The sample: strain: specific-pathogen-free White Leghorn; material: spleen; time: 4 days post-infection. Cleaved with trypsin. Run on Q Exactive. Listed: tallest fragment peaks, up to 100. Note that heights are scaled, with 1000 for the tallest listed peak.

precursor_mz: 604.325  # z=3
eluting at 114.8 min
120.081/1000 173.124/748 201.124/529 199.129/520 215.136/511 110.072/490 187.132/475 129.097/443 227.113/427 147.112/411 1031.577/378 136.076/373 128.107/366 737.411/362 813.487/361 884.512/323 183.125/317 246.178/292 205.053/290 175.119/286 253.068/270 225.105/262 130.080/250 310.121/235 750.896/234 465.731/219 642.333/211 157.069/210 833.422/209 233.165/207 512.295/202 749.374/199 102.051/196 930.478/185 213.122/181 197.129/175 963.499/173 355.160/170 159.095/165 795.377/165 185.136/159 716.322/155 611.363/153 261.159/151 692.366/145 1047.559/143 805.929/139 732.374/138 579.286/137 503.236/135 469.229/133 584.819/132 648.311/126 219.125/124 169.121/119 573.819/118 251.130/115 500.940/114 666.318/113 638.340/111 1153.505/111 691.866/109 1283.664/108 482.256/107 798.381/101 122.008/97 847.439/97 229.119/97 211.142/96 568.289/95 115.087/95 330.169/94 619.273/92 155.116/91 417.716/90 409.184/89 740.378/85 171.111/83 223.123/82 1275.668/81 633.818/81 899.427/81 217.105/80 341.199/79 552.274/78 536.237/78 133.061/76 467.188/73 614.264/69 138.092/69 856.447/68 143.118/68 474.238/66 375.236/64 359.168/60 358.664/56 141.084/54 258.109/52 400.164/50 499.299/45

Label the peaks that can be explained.
147.112 y1
246.178 y2
884.512 y8
1031.577 y9
584.819 y10^2
1283.664 y11
642.333 y11^2
691.866 y12^2
749.374 y13^2
805.929 y14^2
856.447 y15^2
201.124 b2
633.818 y11-NH3^2
740.378 y13-H2O^2
847.439 y15-H2O^2
467.188 DVN(deam)H internal
469.229 PEEL internal
110.072 immonium H
120.081 immonium F
692.366 y12^2 M+1

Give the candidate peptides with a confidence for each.
VTLDVN(deam)HFAPEELVVK
Match confidence: 99%

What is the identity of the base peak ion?
At m/z 120.081 the ion is immonium F, which denotes the immonium ion of phenylalanine.

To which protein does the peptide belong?
Heat shock protein beta-1 (HSPB1, Q00649), residues 95 to 110.